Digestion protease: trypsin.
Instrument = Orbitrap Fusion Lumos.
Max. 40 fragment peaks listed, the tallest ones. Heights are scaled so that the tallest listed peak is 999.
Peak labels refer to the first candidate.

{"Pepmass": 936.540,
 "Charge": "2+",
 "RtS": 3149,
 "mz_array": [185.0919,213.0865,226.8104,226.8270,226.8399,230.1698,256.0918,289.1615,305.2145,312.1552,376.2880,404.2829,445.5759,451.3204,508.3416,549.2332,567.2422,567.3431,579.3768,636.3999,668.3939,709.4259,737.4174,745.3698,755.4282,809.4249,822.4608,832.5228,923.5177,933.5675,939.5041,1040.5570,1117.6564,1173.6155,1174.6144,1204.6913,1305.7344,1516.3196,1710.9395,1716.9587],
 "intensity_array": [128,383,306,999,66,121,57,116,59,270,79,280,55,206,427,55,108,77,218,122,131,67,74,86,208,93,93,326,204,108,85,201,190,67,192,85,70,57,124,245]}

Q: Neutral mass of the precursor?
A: Applying (m/z − 1.00728) × 2 yields 1871.065 Da.

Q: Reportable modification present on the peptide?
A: Yes, the following: a TMTpro tag on the N-terminus and a TMTpro tag on K12.

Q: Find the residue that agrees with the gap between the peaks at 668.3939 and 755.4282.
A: The gap equals 87.0343 and corresponds to serine (S), which has a residue mass of 87.0320.

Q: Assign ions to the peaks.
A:
m/z 451.3204: y1
m/z 508.3416: y2
m/z 636.3999: y3
m/z 832.5228: y5
m/z 933.5675: y6
m/z 1117.6564: y8
m/z 1204.6913: y9
m/z 1305.7344: y10
m/z 404.2829: b1
m/z 567.3431: b2
m/z 668.3939: b3
m/z 755.4282: b4
m/z 939.5041: b6
m/z 1040.5570: b7
m/z 737.4174: b4-H2O
m/z 376.2880: a1
m/z 305.2145: tag ion

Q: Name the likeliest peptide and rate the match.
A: [+304.2071]-VYTSPSTPVQGK[+304.2071] [high]

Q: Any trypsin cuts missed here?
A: None.

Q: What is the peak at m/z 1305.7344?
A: What appears at m/z 1305.7344 is y10, namely the last 10 residues (TSPSTPVQGK), charge 1+.

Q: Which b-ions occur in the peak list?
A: b1, b2, b3, b4, b6 and b7.

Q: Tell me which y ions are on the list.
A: y1, y2, y3, y5, y6, y8, y9 and y10.